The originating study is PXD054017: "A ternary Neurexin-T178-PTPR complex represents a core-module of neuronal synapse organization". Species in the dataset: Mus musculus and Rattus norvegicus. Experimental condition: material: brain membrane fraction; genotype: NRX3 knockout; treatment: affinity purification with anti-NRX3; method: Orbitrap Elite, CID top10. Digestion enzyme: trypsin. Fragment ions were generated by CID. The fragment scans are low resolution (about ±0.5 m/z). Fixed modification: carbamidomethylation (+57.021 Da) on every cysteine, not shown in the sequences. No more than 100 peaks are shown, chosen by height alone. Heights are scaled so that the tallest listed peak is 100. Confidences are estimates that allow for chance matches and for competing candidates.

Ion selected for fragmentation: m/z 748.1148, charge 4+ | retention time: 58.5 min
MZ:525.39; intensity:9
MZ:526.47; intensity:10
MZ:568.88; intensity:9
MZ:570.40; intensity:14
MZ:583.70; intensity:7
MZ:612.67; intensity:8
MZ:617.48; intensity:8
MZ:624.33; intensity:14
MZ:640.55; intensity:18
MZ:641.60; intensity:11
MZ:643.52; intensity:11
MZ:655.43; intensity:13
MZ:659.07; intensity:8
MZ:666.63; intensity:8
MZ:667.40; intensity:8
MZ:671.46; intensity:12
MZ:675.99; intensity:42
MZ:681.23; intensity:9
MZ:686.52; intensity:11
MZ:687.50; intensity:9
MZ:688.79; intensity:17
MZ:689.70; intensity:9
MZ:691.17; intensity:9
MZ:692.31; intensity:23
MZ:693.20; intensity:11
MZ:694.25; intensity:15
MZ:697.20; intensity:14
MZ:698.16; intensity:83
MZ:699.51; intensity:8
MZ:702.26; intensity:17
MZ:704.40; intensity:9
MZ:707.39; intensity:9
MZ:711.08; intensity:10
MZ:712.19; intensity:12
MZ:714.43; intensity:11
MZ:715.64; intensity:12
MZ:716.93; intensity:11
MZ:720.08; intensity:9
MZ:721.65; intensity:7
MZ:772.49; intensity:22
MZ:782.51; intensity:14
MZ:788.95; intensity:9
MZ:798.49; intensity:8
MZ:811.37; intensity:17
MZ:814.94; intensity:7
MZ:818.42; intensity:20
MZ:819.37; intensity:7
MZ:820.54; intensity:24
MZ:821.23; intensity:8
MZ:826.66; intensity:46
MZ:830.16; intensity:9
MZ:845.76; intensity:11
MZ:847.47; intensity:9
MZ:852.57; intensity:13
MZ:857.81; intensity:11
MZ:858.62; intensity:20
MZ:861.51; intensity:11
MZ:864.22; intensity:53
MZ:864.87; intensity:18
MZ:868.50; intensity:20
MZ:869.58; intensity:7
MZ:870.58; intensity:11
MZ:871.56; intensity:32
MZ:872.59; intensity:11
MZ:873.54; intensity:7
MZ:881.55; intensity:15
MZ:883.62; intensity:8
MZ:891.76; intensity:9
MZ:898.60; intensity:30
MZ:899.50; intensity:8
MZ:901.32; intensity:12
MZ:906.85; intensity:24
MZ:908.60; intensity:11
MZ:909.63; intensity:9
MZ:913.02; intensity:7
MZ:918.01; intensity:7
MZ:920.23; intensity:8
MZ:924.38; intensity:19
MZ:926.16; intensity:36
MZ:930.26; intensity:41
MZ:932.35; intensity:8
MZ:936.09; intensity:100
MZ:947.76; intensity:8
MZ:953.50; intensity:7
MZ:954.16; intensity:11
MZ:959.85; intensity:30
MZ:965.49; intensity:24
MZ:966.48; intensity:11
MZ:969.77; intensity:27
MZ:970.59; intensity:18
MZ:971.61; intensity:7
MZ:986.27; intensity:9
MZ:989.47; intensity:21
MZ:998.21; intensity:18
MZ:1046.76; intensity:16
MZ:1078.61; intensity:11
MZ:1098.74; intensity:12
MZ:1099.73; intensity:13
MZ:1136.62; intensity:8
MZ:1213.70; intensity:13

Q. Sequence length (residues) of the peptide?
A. The peptide is 26 residues long.

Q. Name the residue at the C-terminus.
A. Arginine, R.

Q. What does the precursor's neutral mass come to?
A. 2988.430 Da, found by subtracting 1.00728 from the m/z and multiplying the difference by 4.

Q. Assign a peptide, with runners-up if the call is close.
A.
1. LASQLDRNPGSDDNNLNSIFYEHLTR (0.99)

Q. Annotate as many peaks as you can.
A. {"936.09": "y24³⁺", "698.16": "y18³⁺", "864.22": "y22³⁺", "826.66": "y21³⁺", "926.16": "y15²⁺", "959.85": "y25³⁺", "898.60": "b8", "969.77": "y16²⁺", "965.49": "y7", "868.50": "y14²⁺", "818.42": "y6", "998.21": "y17²⁺", "1046.76": "y18²⁺", "570.40": "b11²⁺", "655.43": "y5", "966.48": "y7 M+1", "1078.61": "y8", "899.50": "b8 M+1", "819.37": "y6 M+1", "913.02": "b17²⁺"}

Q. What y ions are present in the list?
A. y5, y6, y7, y8, y14, y15, y16, y17, y18, y21, y22, y24 and y25.

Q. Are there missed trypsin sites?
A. 1 missed: after R7.

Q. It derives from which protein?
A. Pecanex-like protein 1 (Pcnx1, Q9QYC1, Mus musculus), residues 1540 to 1565; the same sequence is also encoded elsewhere (other genes: 1).